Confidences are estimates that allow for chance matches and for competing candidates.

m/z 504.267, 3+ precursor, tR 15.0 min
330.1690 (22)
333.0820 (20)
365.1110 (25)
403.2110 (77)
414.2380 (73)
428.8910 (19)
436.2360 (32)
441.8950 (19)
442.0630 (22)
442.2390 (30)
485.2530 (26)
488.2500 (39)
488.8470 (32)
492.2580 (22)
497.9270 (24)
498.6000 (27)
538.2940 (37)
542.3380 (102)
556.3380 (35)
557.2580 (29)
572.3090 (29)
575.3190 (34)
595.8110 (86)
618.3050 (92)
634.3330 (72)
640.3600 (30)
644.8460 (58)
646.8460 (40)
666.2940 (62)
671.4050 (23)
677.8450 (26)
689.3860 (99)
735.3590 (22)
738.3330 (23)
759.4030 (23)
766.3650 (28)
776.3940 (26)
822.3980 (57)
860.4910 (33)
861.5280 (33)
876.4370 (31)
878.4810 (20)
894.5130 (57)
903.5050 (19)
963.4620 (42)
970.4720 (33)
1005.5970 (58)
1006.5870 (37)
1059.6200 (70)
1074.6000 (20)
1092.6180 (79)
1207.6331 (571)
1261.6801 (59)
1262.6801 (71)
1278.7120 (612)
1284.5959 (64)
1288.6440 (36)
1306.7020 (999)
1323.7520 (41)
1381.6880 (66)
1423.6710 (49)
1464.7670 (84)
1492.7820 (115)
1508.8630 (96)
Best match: REKKFSTKSDVW, high, 99%
Backbone bonds with an ion: 10 of 11 | Taxon: Homo sapiens | Neutral mass: 1509.779 Da
Explained peaks: 1306.7020 b11, 1278.7120 a11, 1207.6331 b10, 542.3380 b4, 689.3860 b5, 595.8110 b10-NH3^2+, 1092.6180 b9, 414.2380 b3, 634.3330 y5, 1005.5970 b8, 644.8460 b11-H2O^2+, 822.3980 y7, 1006.5870 b8 isotope, 538.2940 b9-NH3^2+, 1288.6440 b11-H2O, 860.4910 b7-NH3, 498.6000 parent-NH3^3+, 677.8450 y11^2+, 485.2530 y8^2+, 671.4050 b5-H2O, 759.4030 b6-NH3, 735.3590 y6, 1074.6000 b9-H2O

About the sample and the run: The specimen is from Homo sapiens. The sample: material: pleural effusion cells; clinical group: epithelioid malignant pleural mesothelioma; extract: HLA class I peptides (W6/32 immunoprecipitation). The peptides were analyzed without enzymatic digestion. Acquisition instrument: Bruker Daltonics timsTOF series.